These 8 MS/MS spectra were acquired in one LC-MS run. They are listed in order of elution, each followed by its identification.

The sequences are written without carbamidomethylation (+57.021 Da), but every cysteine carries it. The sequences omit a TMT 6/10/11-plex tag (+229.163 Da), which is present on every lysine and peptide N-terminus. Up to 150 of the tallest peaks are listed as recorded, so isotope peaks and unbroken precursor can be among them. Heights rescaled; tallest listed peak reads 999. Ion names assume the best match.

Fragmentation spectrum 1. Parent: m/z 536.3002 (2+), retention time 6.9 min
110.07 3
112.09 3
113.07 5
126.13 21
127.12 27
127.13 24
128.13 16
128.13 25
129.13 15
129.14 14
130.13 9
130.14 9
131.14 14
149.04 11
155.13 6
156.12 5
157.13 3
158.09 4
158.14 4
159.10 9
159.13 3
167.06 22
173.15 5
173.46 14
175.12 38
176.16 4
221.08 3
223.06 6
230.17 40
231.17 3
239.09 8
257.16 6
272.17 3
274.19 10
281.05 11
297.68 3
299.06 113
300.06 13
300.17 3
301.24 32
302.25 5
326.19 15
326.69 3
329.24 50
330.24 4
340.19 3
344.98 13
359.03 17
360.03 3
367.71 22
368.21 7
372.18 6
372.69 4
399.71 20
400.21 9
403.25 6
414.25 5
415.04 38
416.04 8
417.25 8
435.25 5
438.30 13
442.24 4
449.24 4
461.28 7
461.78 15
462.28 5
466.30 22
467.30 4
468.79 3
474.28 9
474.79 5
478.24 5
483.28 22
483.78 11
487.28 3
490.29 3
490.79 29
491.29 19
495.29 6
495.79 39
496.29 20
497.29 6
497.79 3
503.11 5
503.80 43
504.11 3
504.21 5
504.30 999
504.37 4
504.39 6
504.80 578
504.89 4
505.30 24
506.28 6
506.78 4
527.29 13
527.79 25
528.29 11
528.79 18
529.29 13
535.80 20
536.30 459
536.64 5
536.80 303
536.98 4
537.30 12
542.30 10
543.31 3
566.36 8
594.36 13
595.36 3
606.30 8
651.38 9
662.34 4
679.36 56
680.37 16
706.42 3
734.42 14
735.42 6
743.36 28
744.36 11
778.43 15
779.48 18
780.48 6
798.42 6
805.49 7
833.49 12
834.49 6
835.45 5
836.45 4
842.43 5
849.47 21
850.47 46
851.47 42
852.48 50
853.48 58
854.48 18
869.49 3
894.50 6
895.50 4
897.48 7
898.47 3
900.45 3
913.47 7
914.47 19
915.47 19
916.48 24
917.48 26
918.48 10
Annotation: 175.12 [y1 +R], 274.19 [y2 +V], 478.24 [y4 +GM(+15.99)], 606.30 [y5 +Q], 743.36 [y6 +H], 372.18 [y6^2], 329.24 [b1 +V], 466.30 [b2 +H], 594.36 [b3 +Q], 651.38 [b4 +G], 326.19 [b4^2], 798.42 [b5 +M(+15.99)], 399.71 [b5^2], 897.48 [b6 +V], 449.24 [b6^2], 158.09 [y1-17], 257.16 [y2-17], 414.25 [y4-64], 542.30 [y5-64], 679.36 [y6-64], 340.19 [y6-64^2], 734.42 [b5-64], 301.24 [a1], 438.30 [a2], 566.36 [a3], 504.30 [parent-64^2], 527.29 [parent-18^2], 527.79 [parent-17^2], 536.30 [parent^2], 110.07 [imm H], 112.09 [imm R-17], 230.17 [intact tag], 126.13 [reporter ion], 127.12 [reporter ion], 127.13 [reporter ion], 128.13 [reporter ion], 128.13 [reporter ion], 129.13 [reporter ion], 129.14 [reporter ion], 130.13 [reporter ion], 130.14 [reporter ion], 131.14 [reporter ion], 231.17 [intact tag iso1], 302.25 [a1 iso1], 326.69 [b4^2 iso1], 330.24 [b1 iso1], 372.69 [y6^2 iso1], 400.21 [b5^2 iso1], 467.30 [b2 iso1], 504.80 [parent-64^2 iso1], 505.30 [parent-64^2 iso2], 528.29 [parent-17^2 iso1], 536.80 [parent^2 iso1], 537.30 [parent^2 iso2], 543.31 [y5-64 iso1], 595.36 [b3 iso1], 680.37 [y6-64 iso1], 735.42 [b5-64 iso1], 744.36 [y6 iso1]
Leading candidate: VHQGM(+15.99)VR, highly likely, 90%
Calculated monoisotopic mass: 1070.5858 Da; Precursor mass error: +0.1 ppm; From protein: Isoaspartyl peptidase/L-asparaginase (ASRGL1, Q7L266); Location: 23-29; Taxon: Homo sapiens; Precursor neutral mass: 1070.586 Da; Order taken from the database: none

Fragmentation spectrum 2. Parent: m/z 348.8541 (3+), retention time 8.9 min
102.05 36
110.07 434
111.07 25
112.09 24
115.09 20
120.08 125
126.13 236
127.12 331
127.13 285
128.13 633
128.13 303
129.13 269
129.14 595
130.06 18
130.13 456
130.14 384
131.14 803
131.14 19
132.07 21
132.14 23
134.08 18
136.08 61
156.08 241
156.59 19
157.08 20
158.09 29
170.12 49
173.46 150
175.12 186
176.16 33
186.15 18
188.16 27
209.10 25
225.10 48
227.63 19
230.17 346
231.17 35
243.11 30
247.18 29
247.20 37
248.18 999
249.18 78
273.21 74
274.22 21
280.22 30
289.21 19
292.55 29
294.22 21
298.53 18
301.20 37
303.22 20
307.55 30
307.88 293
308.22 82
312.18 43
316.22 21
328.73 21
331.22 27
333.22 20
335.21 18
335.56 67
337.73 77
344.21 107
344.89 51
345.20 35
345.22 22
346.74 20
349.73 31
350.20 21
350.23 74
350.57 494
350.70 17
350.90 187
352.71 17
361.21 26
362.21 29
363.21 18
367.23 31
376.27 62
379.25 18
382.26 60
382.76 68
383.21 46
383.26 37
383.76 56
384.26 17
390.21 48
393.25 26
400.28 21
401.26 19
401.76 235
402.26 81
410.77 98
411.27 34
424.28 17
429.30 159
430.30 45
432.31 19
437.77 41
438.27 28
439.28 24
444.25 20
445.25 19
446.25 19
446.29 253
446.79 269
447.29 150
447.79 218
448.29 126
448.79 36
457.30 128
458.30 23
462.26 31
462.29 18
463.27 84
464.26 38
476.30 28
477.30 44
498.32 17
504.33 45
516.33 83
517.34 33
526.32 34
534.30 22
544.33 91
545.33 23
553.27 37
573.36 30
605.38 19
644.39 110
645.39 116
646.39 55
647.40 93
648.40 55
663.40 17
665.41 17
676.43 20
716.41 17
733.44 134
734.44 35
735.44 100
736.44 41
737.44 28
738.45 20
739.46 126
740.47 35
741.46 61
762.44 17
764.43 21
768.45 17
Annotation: 175.12 [y1 +R], 312.18 [y2 +H], 156.59 [y2^2], 383.21 [y3 +A], 361.21 [b1 +M], 462.26 [b2 +T], 158.09 [y1-17], 444.25 [b2-18], 333.22 [a1], 102.05 [imm E], 110.07 [imm H], 112.09 [imm R-17], 230.17 [intact tag], 126.13 [reporter ion], 127.12 [reporter ion], 127.13 [reporter ion], 128.13 [reporter ion], 128.13 [reporter ion], 129.13 [reporter ion], 129.14 [reporter ion], 130.13 [reporter ion], 130.14 [reporter ion], 131.14 [reporter ion], 131.14 [reporter ion], 111.07 [imm H iso1], 132.14 [reporter ion iso1], 231.17 [intact tag iso1]
Leading candidate: MTAEAHR, highly likely, 85%
Calculated monoisotopic mass: 1043.5385 Da; Precursor mass error: +1.9 ppm; From protein: Exocyst complex component 3 (EXOC3, O60645); Location: 594-600; Taxon: Homo sapiens; Precursor neutral mass: 1043.540 Da; Order taken from the database: A3-E4

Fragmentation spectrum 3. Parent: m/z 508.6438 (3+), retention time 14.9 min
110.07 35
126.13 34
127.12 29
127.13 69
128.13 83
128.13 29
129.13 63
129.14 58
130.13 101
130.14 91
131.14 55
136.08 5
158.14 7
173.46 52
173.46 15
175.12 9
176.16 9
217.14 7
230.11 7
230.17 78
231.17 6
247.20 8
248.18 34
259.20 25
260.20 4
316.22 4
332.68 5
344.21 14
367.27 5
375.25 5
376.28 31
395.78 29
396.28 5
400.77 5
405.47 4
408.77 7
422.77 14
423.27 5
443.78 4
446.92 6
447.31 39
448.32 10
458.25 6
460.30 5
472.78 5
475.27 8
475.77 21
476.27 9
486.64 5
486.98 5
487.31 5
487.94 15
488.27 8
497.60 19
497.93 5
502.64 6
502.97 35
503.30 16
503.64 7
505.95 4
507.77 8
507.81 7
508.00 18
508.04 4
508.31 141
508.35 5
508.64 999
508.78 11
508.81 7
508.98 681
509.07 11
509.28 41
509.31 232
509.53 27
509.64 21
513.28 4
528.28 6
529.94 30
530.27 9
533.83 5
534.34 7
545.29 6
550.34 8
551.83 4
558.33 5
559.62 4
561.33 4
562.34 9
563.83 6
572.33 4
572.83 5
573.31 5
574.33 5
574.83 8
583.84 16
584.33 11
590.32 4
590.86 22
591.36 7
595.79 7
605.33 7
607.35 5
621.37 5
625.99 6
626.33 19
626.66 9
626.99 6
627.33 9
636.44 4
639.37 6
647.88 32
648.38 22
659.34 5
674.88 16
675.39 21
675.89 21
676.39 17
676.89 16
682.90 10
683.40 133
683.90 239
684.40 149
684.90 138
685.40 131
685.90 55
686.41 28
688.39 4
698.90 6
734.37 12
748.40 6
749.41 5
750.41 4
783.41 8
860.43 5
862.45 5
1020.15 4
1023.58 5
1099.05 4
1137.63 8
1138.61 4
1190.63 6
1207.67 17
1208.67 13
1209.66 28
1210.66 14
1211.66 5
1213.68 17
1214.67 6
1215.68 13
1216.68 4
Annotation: 376.28 [y1 +K], 367.27 [y2^2 +K], 395.78 [y3^2 +G], 460.30 [y4^2 +E], 533.83 [y5^2 +F], 590.86 [y6^2 +N], 344.21 [b1 +N], 458.25 [b2 +N], 605.33 [b3 +F], 734.37 [b4 +E], 574.83 [b6^2 +GK], 316.22 [a1], 502.64 [parent-18^3], 502.97 [parent-17^3], 508.64 [parent^3], 230.17 [intact tag], 126.13 [reporter ion], 127.12 [reporter ion], 127.13 [reporter ion], 128.13 [reporter ion], 128.13 [reporter ion], 129.13 [reporter ion], 129.14 [reporter ion], 130.13 [reporter ion], 130.14 [reporter ion], 131.14 [reporter ion], 231.17 [intact tag iso1], 396.28 [y3^2 iso1], 503.30 [parent-17^3 iso1], 503.64 [parent-17^3 iso2], 508.98 [parent^3 iso1], 509.31 [parent^3 iso2], 509.64 [parent^3 iso3], 591.36 [y6^2 iso1]
Leading candidate: NNFEGKK, highly likely, 90%
Calculated monoisotopic mass: 1522.9076 Da; Precursor mass error: +1.3 ppm; From protein: Molybdopterin synthase catalytic subunit (MOCS2, O96007); Location: 80-86; Taxon: Homo sapiens; Precursor neutral mass: 1522.910 Da; Order taken from the database: none

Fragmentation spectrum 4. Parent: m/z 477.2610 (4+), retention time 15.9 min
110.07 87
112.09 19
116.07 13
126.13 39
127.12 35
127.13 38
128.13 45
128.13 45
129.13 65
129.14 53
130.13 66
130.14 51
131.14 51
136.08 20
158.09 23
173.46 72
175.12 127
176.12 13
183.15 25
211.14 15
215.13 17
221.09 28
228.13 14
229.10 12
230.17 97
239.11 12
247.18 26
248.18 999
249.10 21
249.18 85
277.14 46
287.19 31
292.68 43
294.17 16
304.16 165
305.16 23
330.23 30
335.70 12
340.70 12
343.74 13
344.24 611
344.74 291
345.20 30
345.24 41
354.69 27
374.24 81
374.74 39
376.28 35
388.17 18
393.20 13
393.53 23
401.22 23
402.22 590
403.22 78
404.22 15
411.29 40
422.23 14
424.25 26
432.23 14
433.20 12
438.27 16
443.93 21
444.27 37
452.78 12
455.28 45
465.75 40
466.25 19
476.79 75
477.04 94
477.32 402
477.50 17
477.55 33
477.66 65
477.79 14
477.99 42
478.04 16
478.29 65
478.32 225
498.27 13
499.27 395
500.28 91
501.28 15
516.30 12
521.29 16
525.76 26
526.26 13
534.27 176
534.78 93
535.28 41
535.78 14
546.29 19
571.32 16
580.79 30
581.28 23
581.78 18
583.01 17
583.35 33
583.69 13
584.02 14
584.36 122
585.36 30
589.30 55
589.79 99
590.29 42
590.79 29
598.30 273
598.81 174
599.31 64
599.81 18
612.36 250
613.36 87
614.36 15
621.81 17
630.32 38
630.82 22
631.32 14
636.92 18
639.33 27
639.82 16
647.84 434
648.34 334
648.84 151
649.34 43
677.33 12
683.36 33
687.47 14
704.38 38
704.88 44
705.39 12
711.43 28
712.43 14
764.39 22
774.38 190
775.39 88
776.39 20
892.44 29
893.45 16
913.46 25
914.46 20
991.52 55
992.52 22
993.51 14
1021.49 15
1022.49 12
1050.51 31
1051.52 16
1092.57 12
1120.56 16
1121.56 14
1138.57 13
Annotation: 175.12 [y1 +R], 304.16 [y2 +E], 433.20 [y3 +E], 546.29 [y4 +L], 677.33 [y5 +M], 774.38 [y6 +P], 465.75 [y7^2 +R], 534.27 [y8^2 +H], 598.30 [y9^2 +Q], 647.84 [y10^2 +V], 432.23 [y10^3], 704.38 [y11^2 +I], 287.19 [b1 +G], 402.22 [b2 +D], 499.27 [b3 +P], 612.36 [b4 +I], 711.43 [b5 +V], 158.09 [y1-17], 913.46 [y7-17], 1050.51 [y8-17], 525.76 [y8-17^2], 589.30 [y9-18^2], 589.79 [y9-17^2], 639.33 [y10-17^2], 584.36 [a4], 183.15 [internal PI-28], 211.14 [internal PI], 228.13 [internal VQ], 229.10 [internal PM], 294.17 [internal HR], 422.23 [internal QHR], 521.29 [internal VQHR], 110.07 [imm H], 112.09 [imm R-17], 230.17 [intact tag], 126.13 [reporter ion], 127.12 [reporter ion], 127.13 [reporter ion], 128.13 [reporter ion], 128.13 [reporter ion], 129.13 [reporter ion], 129.14 [reporter ion], 130.13 [reporter ion], 130.14 [reporter ion], 131.14 [reporter ion], 176.12 [y1 iso1], 305.16 [y2 iso1], 403.22 [b2 iso1], 404.22 [b2 iso2], 466.25 [y7^2 iso1], 500.28 [b3 iso1], 501.28 [b3 iso2], 526.26 [y8-17^2 iso1], 534.78 [y8^2 iso1], 535.28 [y8^2 iso2], 535.78 [y8^2 iso3], 585.36 [a4 iso1], 590.29 [y9-17^2 iso1], 598.81 [y9^2 iso1], 599.31 [y9^2 iso2], 599.81 [y9^2 iso3], 613.36 [b4 iso1], 614.36 [b4 iso2], 639.82 [y10-17^2 iso1], 648.34 [y10^2 iso1], 648.84 [y10^2 iso2], 649.34 [y10^2 iso3], 704.88 [y11^2 iso1], 705.39 [y11^2 iso2], 712.43 [b5 iso1], 775.39 [y6 iso1], 776.39 [y6 iso2], 914.46 [y7-17 iso1], 1051.52 [y8-17 iso1]
Leading candidate: GDPIVQHRPMLEER, almost certain, 99%
Calculated monoisotopic mass: 1905.0094 Da; Precursor mass error: +2.9 ppm; From protein: Signal transducer and activator of transcription 3 (STAT3, P40763); Location: 295-308; Taxon: Homo sapiens; Precursor neutral mass: 1905.015 Da; Order taken from the database: none

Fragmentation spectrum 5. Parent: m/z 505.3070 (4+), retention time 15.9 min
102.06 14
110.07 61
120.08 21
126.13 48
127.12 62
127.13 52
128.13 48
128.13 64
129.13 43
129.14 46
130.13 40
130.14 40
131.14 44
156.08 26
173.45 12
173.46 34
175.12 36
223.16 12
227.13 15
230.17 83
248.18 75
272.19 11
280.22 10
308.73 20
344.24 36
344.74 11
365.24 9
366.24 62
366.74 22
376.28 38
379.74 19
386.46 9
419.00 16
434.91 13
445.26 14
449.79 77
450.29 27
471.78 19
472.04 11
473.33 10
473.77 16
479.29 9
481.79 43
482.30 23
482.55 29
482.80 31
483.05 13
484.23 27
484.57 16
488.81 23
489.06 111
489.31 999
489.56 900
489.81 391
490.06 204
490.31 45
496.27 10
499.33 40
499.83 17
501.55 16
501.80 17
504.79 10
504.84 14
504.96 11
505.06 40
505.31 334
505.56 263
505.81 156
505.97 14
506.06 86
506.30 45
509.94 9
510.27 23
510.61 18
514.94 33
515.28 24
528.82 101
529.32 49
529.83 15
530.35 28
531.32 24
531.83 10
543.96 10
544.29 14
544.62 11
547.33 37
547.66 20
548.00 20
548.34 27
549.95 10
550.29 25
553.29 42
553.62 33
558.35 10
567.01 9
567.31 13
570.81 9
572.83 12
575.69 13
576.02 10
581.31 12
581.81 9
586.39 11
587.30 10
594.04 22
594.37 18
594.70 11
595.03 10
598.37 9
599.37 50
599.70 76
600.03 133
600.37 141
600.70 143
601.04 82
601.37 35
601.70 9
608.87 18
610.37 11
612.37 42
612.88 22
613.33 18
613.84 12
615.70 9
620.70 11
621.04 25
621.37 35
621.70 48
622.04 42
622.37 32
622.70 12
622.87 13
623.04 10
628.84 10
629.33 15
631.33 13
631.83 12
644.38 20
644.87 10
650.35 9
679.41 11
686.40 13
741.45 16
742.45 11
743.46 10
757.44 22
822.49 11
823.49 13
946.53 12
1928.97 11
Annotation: 175.12 [y1 +R], 366.24 [y4^2 +QAK], 479.29 [y6^2 +PE], 528.82 [y7^2 +V], 481.79 [b4^2], 644.38 [b7^2 +VPE], 586.39 [y3-17], 489.31 [parent-64^4], 505.31 [parent^4], 102.06 [imm E], 230.17 [intact tag], 126.13 [reporter ion], 127.12 [reporter ion], 127.13 [reporter ion], 128.13 [reporter ion], 128.13 [reporter ion], 129.13 [reporter ion], 129.14 [reporter ion], 130.13 [reporter ion], 130.14 [reporter ion], 131.14 [reporter ion], 366.74 [y4^2 iso1], 482.30 [b4^2 iso1], 489.56 [parent-64^4 iso1], 489.81 [parent-64^4 iso2], 490.06 [parent-64^4 iso3], 505.56 [parent^4 iso1], 505.81 [parent^4 iso2], 506.06 [parent^4 iso3], 529.32 [y7^2 iso1], 529.83 [y7^2 iso2], 644.87 [b7^2 iso1]
Leading candidate: M(+15.99)KLDVPEQAKR, highly likely, 90%
Calculated monoisotopic mass: 2017.1963 Da; Precursor mass error: +1.3 ppm; From protein: Dynein axonemal heavy chain 8 (DNAH8, Q96JB1); Location: 618-628; Taxon: Homo sapiens; Precursor neutral mass: 2017.199 Da; Order taken from the database: M1-D4, P6-E7, Q8-K10

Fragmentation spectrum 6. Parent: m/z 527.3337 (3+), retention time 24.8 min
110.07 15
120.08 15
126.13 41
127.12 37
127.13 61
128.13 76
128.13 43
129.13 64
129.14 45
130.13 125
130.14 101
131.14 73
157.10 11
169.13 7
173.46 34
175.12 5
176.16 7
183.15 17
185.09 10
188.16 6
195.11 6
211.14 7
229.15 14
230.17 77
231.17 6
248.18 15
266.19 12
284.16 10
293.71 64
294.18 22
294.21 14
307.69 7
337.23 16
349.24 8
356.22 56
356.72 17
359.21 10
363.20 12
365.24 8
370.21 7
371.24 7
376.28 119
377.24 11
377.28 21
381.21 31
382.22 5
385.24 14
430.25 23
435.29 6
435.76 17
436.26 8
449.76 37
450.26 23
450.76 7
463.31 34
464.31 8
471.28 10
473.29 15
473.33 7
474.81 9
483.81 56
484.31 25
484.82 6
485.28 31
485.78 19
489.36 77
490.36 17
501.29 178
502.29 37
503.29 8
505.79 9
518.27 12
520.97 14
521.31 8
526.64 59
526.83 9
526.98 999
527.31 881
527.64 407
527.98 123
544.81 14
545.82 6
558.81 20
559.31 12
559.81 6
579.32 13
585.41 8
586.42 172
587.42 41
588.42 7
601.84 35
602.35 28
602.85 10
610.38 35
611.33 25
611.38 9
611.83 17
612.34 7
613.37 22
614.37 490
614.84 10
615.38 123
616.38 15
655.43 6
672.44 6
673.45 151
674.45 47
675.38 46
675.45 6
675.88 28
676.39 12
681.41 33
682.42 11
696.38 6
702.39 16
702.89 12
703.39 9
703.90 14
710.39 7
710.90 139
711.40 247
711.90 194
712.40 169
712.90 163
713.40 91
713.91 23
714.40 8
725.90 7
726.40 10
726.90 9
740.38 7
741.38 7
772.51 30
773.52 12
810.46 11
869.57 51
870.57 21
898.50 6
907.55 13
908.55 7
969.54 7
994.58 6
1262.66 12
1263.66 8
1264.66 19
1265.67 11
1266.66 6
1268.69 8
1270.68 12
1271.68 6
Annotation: 376.28 [y1 +K], 489.36 [y2 +L], 586.42 [y3 +P], 293.71 [y3^2], 673.45 [y4 +S], 337.23 [y4^2], 772.51 [y5 +V], 869.57 [y6 +P], 435.29 [y6^2], 483.81 [y7^2 +P], 359.21 [b1 +E], 430.25 [b2 +A], 501.29 [b3 +A], 614.37 [b4 +L], 907.55 [b7 +PPV], 994.58 [b8 +S], 655.43 [y4-18], 474.81 [y7-18^2], 473.29 [a3], 157.10 [internal SP-28], 183.15 [internal LP-28], 185.09 [internal SP], 195.11 [internal PP], 211.14 [internal LP], 284.16 [internal PVS], 294.18 [internal PPV], 381.21 [internal PPVS], 230.17 [intact tag], 126.13 [reporter ion], 127.12 [reporter ion], 127.13 [reporter ion], 128.13 [reporter ion], 128.13 [reporter ion], 129.13 [reporter ion], 129.14 [reporter ion], 130.13 [reporter ion], 130.14 [reporter ion], 131.14 [reporter ion], 231.17 [intact tag iso1], 294.21 [y3^2 iso1], 377.28 [y1 iso1], 382.22 [internal PPVS iso1], 484.31 [y7^2 iso1], 484.82 [y7^2 iso2], 490.36 [y2 iso1], 502.29 [b3 iso1], 503.29 [b3 iso2], 587.42 [y3 iso1], 588.42 [y3 iso2], 615.38 [b4 iso1], 616.38 [b4 iso2], 674.45 [y4 iso1], 675.45 [y4 iso2], 773.52 [y5 iso1], 870.57 [y6 iso1], 908.55 [b7 iso1]
Leading candidate: EAALPPVSPLK, almost certain, 99%
Calculated monoisotopic mass: 1578.9751 Da; Precursor mass error: +2.7 ppm; From protein: Eukaryotic translation initiation factor 4 gamma 1 (EIF4G1, Q04637); Location: 1224-1234; Taxon: Homo sapiens; Precursor neutral mass: 1578.979 Da; Order taken from the database: none

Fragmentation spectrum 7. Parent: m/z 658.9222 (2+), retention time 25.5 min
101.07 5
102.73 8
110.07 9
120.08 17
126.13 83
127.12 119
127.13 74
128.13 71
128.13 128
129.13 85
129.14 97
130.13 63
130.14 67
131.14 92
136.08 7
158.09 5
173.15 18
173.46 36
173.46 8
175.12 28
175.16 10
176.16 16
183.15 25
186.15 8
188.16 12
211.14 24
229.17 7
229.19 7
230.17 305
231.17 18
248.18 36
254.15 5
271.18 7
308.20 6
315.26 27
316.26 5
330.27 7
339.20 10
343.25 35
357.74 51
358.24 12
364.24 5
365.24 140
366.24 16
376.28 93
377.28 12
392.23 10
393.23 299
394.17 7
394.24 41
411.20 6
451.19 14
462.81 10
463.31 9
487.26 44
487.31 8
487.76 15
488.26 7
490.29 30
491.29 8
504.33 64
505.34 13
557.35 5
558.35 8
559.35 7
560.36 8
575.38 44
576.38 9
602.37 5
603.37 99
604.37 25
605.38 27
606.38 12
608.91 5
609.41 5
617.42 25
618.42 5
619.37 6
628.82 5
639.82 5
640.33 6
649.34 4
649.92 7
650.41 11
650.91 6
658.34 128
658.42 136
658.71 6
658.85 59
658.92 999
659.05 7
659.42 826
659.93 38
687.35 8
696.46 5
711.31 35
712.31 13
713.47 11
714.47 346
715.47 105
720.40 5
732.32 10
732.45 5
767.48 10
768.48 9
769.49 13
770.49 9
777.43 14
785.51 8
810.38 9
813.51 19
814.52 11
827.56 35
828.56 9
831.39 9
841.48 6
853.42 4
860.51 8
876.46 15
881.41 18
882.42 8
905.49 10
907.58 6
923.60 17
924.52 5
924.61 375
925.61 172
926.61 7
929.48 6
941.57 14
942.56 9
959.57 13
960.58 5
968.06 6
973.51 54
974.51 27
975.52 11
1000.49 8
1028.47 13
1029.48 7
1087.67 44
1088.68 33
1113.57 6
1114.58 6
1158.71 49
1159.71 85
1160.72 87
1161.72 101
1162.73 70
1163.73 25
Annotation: 376.28 [y1 +K], 504.33 [y2 +Q], 617.42 [y3 +L], 714.47 [y4 +P], 357.74 [y4^2], 827.56 [y5 +L], 924.61 [y6 +P], 462.81 [y6^2], 393.23 [b1 +Y], 490.29 [b2 +P], 603.37 [b3 +L], 813.51 [b5 +PL], 941.57 [b6 +Q], 487.31 [y2-17], 696.46 [y4-18], 907.58 [y6-17], 365.24 [a1], 575.38 [a3], 785.51 [a5], 649.92 [parent-18^2], 650.41 [parent-17^2], 658.92 [parent^2], 183.15 [internal PL-28], 211.14 [internal PL], 308.20 [internal PLP], 339.20 [internal PLQ], 101.07 [imm Q], 136.08 [imm Y], 230.17 [intact tag], 126.13 [reporter ion], 127.12 [reporter ion], 127.13 [reporter ion], 128.13 [reporter ion], 128.13 [reporter ion], 129.13 [reporter ion], 129.14 [reporter ion], 130.13 [reporter ion], 130.14 [reporter ion], 131.14 [reporter ion], 231.17 [intact tag iso1], 358.24 [y4^2 iso1], 366.24 [a1 iso1], 377.28 [y1 iso1], 394.24 [b1 iso1], 463.31 [y6^2 iso1], 491.29 [b2 iso1], 505.34 [y2 iso1], 576.38 [a3 iso1], 604.37 [b3 iso1], 618.42 [y3 iso1], 650.91 [parent-17^2 iso1], 659.42 [parent^2 iso1], 659.93 [parent^2 iso2], 715.47 [y4 iso1], 814.52 [b5 iso1], 828.56 [y5 iso1], 925.61 [y6 iso1], 926.61 [y6 iso2], 942.56 [b6 iso1]
Leading candidate: YPLPLQK, almost certain, 99%
Calculated monoisotopic mass: 1315.8270 Da; Precursor mass error: +2.2 ppm; From protein: Cilia- and flagella-associated protein 57 (CFAP57, Q96MR6); Location: 623-629; Taxon: Homo sapiens; Precursor neutral mass: 1315.830 Da; Order taken from the database: none

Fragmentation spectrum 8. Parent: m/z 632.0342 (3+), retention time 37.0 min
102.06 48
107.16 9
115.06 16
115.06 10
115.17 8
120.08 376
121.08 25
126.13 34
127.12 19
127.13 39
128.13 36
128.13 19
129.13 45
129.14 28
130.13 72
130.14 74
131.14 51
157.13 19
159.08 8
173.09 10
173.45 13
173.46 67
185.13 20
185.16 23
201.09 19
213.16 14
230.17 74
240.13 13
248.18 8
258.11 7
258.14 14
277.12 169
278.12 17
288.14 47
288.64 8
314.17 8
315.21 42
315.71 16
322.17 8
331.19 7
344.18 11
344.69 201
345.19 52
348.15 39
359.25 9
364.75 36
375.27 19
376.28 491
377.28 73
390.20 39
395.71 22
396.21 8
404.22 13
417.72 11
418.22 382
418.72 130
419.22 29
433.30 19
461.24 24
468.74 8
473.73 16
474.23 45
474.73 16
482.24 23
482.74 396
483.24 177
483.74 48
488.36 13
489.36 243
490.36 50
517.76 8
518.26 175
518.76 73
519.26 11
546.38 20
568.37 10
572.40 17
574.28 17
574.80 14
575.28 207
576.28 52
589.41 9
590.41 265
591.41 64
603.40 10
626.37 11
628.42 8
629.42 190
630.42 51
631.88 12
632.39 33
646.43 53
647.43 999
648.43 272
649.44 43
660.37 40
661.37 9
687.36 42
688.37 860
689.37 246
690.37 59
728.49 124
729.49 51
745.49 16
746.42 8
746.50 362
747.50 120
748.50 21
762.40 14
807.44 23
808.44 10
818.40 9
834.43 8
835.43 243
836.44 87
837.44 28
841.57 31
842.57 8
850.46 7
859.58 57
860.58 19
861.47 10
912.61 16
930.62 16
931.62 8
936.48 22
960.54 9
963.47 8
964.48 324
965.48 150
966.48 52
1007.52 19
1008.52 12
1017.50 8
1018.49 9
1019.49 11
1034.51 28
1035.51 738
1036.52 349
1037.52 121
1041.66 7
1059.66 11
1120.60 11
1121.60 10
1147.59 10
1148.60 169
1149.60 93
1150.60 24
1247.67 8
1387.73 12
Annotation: 376.28 [y1 +K], 489.36 [y2 +L], 590.41 [y3 +T], 647.43 [y4 +G], 746.50 [y5 +V], 859.58 [y6 +L], 930.62 [y7 +A], 1059.66 [y8 +E], 390.20 [b1 +C], 461.24 [b2 +A], 575.28 [b3 +N], 688.37 [b4 +L], 835.43 [b5 +F], 964.48 [b6 +E], 1035.51 [b7 +A], 1148.60 [b8 +L], 1247.67 [b9 +V], 359.25 [y1-17], 572.40 [y3-18], 629.42 [y4-18], 315.21 [y4-18^2], 728.49 [y5-18], 364.75 [y5-18^2], 841.57 [y6-18], 912.61 [y7-18], 1041.66 [y8-18], 818.40 [b5-17], 1017.50 [b7-18], 1018.49 [b7-17], 1387.73 [b11-18], 660.37 [a4], 807.44 [a5], 936.48 [a6], 1007.52 [a7], 1120.60 [a8], 157.13 [internal AL-28], 159.08 [internal GT], 173.09 [internal EA-28], 185.13 [internal AL], 185.16 [internal LV-28], 201.09 [internal EA], 213.16 [internal LV], 240.13 [internal VGT-18], 258.14 [internal VGT], 277.12 [internal FE], 314.17 [internal EAL], 348.15 [internal FEA], 102.06 [imm E], 120.08 [imm F], 230.17 [intact tag], 126.13 [reporter ion], 127.12 [reporter ion], 127.13 [reporter ion], 128.13 [reporter ion], 128.13 [reporter ion], 129.13 [reporter ion], 129.14 [reporter ion], 130.13 [reporter ion], 130.14 [reporter ion], 131.14 [reporter ion], 121.08 [imm F iso1], 278.12 [internal FE iso1], 315.71 [y4-18^2 iso1], 377.28 [y1 iso1], 490.36 [y2 iso1], 576.28 [b3 iso1], 591.41 [y3 iso1], 630.42 [y4-18 iso1], 648.43 [y4 iso1], 649.44 [y4 iso2], 661.37 [a4 iso1], 689.37 [b4 iso1], 690.37 [b4 iso2], 729.49 [y5-18 iso1], 747.50 [y5 iso1], 748.50 [y5 iso2], 808.44 [a5 iso1], 836.44 [b5 iso1], 837.44 [b5 iso2], 842.57 [y6-18 iso1], 860.58 [y6 iso1], 931.62 [y7 iso1], 965.48 [b6 iso1], 966.48 [b6 iso2], 1008.52 [a7 iso1], 1019.49 [b7-17 iso1], 1036.52 [b7 iso1], 1037.52 [b7 iso2], 1121.60 [a8 iso1], 1149.60 [b8 iso1], 1150.60 [b8 iso2]
Leading candidate: CANLFEALVGTLK, almost certain, 99%
Calculated monoisotopic mass: 1893.0800 Da; Precursor mass error: +0.4 ppm; From protein: Costars family protein ABRACL (ABRACL, Q9P1F3); Location: 39-51; Taxon: Homo sapiens; Precursor neutral mass: 1893.081 Da; Order taken from the database: none

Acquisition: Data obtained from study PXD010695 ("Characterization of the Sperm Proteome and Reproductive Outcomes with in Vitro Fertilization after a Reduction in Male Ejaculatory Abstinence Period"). Origin (species): Homo sapiens. Sperm proteins digested with trypsin; label-free LC-MS/MS proteomics and analysis of lysine modifications (trimethyl, butyryl, propionyl, malonyl). The sample: material: sperm from semen; clinical group: normal. Digest: trypsin. Instrument = Orbitrap Fusion; fragmentation = HCD.